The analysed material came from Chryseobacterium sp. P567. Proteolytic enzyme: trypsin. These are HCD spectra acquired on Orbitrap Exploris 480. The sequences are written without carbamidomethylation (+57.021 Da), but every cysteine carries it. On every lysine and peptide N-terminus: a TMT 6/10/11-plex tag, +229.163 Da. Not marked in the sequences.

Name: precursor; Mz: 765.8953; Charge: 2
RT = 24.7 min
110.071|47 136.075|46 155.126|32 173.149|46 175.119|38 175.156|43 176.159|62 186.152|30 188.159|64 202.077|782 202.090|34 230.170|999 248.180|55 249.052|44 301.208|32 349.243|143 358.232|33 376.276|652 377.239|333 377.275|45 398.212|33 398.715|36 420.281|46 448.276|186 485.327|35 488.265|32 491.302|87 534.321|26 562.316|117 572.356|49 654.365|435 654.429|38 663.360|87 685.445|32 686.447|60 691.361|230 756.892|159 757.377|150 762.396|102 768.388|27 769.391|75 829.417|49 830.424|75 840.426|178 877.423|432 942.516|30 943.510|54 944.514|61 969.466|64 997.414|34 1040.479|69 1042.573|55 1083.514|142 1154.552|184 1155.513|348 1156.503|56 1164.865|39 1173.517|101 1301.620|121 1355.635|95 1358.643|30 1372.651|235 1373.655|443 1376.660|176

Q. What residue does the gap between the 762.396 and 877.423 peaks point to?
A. Gap of 115.027 observed, consistent with residue mass 115.027 for aspartate (D).

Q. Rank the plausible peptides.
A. FANEADYDK, 99%

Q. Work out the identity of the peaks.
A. 376.276 = y1 +K; 491.302 = y2 +D; 654.365 = y3 +Y; 769.391 = y4 +D; 840.426 = y5 +A; 969.466 = y6 +E; 1083.514 = y7 +N; 1154.552 = y8 +A; 377.239 = b1 +F; 448.276 = b2 +A; 562.316 = b3 +N; 691.361 = b4 +E; 762.396 = b5 +A; 877.423 = b6 +D; 1040.479 = b7 +Y; 1155.513 = b8 +D; 349.243 = a1; 420.281 = a2; 534.321 = a3; 663.360 = a4; 756.892 = prec-H2O(2+); 757.377 = prec-NH3(2+); 136.075 = Imm-Y; 230.170 = intact tag